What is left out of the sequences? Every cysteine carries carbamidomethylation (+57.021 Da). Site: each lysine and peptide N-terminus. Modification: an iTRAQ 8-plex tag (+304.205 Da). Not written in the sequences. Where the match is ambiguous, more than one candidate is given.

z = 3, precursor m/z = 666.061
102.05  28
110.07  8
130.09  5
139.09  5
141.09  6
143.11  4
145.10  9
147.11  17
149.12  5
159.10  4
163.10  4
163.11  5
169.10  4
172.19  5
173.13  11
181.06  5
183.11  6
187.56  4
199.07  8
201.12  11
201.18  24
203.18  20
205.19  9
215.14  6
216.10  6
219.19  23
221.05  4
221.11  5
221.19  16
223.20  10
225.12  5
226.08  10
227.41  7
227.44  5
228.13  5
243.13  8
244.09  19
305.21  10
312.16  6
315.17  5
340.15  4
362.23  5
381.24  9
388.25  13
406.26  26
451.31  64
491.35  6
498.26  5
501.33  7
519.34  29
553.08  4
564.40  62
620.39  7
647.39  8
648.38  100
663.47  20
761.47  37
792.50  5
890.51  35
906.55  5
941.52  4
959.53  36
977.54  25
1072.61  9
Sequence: TIEIESLNEVLK - firm, 99%
Chemical formula: C75[13C]14H154N20[15N]2O28
Calculated mass: 1995.1713 Da
Cleavages seen: 11 of 11
From protein: Golgin A4 (GOLGA4, A0A452EUH7)
Position in protein: 1590-1601
Protein's organism: Capra hircus
Precursor neutral mass: 1995.161 Da
Matched peaks: 102.05 [imm E] | 173.13 [int. SL-CO] | 183.11 [int. SL-H2O] | 201.12 [int. SL] | 216.10 [int. NE-CO] | 225.12 [int. IE-H2O] | 226.08 [int. NE-H2O] | 228.13 [int. LN] | 243.13 [int. IE] | 244.09 [int. NE] | 305.21 [whole tag] | 388.25 [y4-NH3 2+] | 406.26 [b1] | 451.31 [y1] | 491.35 [a2] | 501.33 [b2-H2O] | 519.34 [b2] | 564.40 [y2] | 620.39 [a3] | 648.38 [b3] | 663.47 [y3] | 761.47 [b4] | 792.50 [y4] | 890.51 [b5] | 906.55 [y5] | 959.53 [b6-H2O] | 977.54 [b6] | 1072.61 [b7-H2O]

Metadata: The sample was prepared from Capra hircus. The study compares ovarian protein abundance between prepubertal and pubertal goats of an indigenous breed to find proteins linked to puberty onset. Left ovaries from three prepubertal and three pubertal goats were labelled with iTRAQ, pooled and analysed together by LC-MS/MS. The sample: strain: Anhui white goat; material: ovary; itraq mix: prepubertal and pubertal ovaries. The protease used was trypsin. Instrument used: Q Exactive HF.